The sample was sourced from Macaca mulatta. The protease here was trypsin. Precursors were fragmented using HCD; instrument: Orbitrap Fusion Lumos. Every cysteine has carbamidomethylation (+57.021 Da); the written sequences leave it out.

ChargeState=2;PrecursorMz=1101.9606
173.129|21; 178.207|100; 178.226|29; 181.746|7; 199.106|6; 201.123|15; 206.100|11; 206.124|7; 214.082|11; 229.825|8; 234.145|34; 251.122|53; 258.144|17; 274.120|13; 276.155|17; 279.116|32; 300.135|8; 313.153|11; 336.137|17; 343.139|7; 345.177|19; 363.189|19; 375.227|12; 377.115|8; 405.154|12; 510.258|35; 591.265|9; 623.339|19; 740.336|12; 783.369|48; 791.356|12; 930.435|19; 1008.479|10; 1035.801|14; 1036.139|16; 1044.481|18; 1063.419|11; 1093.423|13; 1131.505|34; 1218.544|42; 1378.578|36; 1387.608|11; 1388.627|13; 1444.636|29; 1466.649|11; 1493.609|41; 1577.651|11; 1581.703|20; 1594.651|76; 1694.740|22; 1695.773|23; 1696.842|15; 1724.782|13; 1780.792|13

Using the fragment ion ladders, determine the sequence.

The neutral mass calculated from the precursor m/z 1101.9606 and charge 2+ is 2201.907 Da.

y ladder, starting at 19.018 for water plus a proton, read from the C-terminus:
y2 234.145: +215.127 = a gap that could be K + S
y3 363.189: +129.044 = E
y4 510.258: +147.069 = F
y5 623.339: +113.081 = L/I
y6 783.369: +160.030 = C(+57.02)
y7 930.435: +147.066 = F
y8 1044.481: +114.046 = N
y9 1131.505: +87.024 = S
y10 1218.544: +87.039 = S
y11 1378.578: +160.034 = C(+57.02)
y12 1493.609: +115.031 = D
y13 1594.651: +101.042 = T
From the end of the y ladder to the whole peptide (MH+): 608.26 = residues not identified by this step

In the b series, reading runs from the N-terminus and begins at a proton (1.007):
b2 279.116: +278.109 = a gap that could be D + Y, or F + M
b3 336.137: +57.021 = G

From b 336.137, y 1594.651 and the neutral mass: 273.13 = a gap that could be C(+57.02) + L/I

Partial sequence: [gap 278.109]G[gap 273.13]TDCSSNFCLFE[gap 215.127]. L = Leu or Ile.

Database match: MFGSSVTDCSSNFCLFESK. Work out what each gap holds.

278.109 Da is MF, whose residues add up to 278.109.
273.13 Da is SSV, whose residues add up to 273.132.
215.127 Da is SK, whose residues add up to 215.127.
Its calculated mass is 2201.907 Da, and the precursor gives 2201.907.

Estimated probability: 0.99
Fragment ions: int VT-CO (173.129), int VT (201.123), y2 (234.145), a2 (251.122), int CL (274.120), b2 (279.116), b3 (336.137), y3-H2O (345.177), y3 (363.189), int TDC (377.115), b4-H2O (405.154), y4 (510.258), b6-H2O (591.265), y5 (623.339), y6 (783.369), y7 (930.435), y8 (1044.481), y9 (1131.505), y10 (1218.544), y11 (1378.578), y12 (1493.609), y13 (1594.651)